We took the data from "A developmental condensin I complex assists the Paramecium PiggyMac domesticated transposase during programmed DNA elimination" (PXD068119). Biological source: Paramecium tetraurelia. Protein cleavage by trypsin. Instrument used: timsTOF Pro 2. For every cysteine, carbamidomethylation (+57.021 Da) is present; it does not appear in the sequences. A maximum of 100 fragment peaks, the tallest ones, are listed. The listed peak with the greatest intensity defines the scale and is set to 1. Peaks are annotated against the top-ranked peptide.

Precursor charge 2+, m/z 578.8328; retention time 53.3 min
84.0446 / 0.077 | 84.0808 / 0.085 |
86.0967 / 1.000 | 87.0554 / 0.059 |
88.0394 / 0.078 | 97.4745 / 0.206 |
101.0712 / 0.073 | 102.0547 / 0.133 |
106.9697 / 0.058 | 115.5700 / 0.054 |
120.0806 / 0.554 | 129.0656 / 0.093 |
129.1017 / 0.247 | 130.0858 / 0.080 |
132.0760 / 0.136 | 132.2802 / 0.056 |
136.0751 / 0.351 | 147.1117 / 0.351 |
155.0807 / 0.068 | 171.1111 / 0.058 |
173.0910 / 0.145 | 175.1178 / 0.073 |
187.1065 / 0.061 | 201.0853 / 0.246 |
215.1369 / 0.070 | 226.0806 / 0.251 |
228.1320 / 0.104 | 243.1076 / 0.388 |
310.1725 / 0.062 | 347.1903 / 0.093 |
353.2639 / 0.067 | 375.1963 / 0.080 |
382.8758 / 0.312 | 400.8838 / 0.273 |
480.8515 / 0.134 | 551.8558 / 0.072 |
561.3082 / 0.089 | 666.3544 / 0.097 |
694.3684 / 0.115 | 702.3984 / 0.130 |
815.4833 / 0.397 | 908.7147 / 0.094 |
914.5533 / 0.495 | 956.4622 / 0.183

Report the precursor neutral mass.
1155.651 Da, where the mass equals 2 times (m/z − 1.00728).

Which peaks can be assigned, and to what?
imm(E-H2O) at 84.0446 | imm(K-NH3) at 84.0808 | imm(L/I) at 86.0967 | a1+ at 87.0554 | imm(Q) at 101.0712 | imm(E) at 102.0547 | y1-H2O+ at 129.1017 | y1-NH3+ at 130.0858 | y1+ at 147.1117 | internal-AE-CO at 173.0910 | internal-AE at 201.0853 | b2-NH3+ at 226.0806 | internal-QV at 228.1320 | b2+ at 243.1076 | y3+ at 347.1903 | y6+ at 702.3984 | y7+ at 815.4833 | y8+ at 914.5533

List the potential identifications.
{"NQVLLELAEK": "very strong"}

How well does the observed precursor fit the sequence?
m/z calculated: 578.8322. Resulting error: +1.0 ppm.

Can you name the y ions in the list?
y1, y3, y6, y7 and y8.